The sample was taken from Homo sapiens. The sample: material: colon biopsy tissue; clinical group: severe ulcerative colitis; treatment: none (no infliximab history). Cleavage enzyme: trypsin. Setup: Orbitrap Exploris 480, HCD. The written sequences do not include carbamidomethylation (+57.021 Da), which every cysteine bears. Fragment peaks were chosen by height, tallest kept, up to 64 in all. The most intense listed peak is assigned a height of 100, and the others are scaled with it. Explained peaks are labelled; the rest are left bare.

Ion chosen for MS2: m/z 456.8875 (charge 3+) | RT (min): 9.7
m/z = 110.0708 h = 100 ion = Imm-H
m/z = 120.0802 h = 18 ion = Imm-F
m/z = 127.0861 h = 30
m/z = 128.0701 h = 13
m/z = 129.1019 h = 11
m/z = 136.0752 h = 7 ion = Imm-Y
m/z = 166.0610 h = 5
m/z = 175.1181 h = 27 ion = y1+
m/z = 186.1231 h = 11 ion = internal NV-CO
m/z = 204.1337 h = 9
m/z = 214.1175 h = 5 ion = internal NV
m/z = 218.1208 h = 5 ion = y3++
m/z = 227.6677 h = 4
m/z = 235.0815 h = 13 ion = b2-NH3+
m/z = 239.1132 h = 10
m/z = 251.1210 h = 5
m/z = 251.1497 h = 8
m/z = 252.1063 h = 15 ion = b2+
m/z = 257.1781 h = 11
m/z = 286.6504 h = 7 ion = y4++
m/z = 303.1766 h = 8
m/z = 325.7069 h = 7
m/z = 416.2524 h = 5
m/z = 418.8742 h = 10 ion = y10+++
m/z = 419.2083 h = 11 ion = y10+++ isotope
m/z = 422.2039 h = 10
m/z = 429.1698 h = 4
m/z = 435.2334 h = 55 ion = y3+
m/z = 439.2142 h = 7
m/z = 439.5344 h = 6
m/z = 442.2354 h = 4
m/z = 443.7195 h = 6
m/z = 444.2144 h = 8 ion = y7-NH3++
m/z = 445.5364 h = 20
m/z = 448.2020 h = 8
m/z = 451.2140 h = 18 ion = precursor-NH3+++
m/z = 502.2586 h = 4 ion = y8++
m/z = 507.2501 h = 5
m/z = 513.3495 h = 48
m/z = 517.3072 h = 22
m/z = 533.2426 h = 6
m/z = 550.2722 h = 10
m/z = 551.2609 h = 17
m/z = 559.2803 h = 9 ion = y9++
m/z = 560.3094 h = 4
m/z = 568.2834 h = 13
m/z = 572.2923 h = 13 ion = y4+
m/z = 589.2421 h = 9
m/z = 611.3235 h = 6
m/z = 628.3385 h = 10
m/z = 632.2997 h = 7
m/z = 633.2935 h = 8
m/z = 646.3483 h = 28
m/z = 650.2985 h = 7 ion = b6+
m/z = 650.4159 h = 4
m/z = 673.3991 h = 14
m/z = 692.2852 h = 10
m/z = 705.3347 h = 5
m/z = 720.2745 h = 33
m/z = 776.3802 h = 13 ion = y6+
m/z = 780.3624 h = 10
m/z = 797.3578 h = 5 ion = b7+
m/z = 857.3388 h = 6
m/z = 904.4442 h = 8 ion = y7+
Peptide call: NHNVQGFHPYR
P(correct): 0.99
Next best: none found
Cleavages seen: 9 of 10 | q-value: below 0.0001 | Protein: DAZ-associated protein 1 (DAZAP1, Q96EP5) | Residues: 396-406 | Protein's organism: Homo sapiens | Precursor neutral mass: 1367.641 Da | Specificity: one end was not made by the enzyme | Order not shown by the fragments: P9-Y10